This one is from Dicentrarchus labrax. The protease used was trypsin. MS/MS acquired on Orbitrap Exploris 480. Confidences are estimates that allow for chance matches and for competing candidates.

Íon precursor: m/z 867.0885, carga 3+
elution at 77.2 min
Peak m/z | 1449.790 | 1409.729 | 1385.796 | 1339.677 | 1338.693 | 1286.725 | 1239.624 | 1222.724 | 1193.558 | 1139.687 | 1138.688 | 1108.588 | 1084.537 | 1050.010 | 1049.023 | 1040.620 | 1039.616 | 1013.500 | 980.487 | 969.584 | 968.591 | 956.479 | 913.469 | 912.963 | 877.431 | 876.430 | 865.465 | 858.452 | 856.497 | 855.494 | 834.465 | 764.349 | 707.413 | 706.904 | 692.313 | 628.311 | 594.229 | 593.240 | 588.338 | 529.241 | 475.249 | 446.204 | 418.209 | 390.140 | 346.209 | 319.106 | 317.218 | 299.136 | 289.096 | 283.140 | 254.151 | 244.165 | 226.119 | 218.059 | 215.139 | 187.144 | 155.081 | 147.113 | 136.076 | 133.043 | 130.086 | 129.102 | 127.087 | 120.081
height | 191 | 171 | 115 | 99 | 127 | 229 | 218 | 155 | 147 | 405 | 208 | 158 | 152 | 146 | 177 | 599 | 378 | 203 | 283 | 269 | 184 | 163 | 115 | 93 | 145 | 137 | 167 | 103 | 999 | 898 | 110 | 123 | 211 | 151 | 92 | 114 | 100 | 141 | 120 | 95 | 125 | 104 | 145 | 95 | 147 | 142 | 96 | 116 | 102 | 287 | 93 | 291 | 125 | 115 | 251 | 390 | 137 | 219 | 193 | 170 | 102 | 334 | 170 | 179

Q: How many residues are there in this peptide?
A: Number of residues: 25.

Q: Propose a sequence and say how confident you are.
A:
- ITGC(+57.02)AANSGMNIAVMKN(+0.98)GVNMFAVK - very high

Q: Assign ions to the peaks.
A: 120.081 immonium F; 129.102 y1-H2O; 130.086 y1-NH3; 133.043 immonium C(cam); 147.113 y1; 187.144 a2; 215.139 b2; 244.165 a3; 254.151 b3-H2O; 289.096 internal-GC(+57.02)A; 317.218 y3; 319.106 internal-TGC(+57.02); 865.465 y8; 912.963 y17++; 913.469 y17++ 13C; 956.479 y18++; 980.487 y9; 1013.500 y19++; 1049.023 y20++; 1084.537 y21++; 1108.588 y10; 1239.624 y11; 1338.693 y12; 1409.729 y13

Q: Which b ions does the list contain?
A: b2.

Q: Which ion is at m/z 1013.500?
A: Peak m/z 1013.500 -> y19++: the last 19 residues (NSGMNIAVMKNGVNMFAVK), charge 2+.

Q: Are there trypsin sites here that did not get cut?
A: 1, located after K16.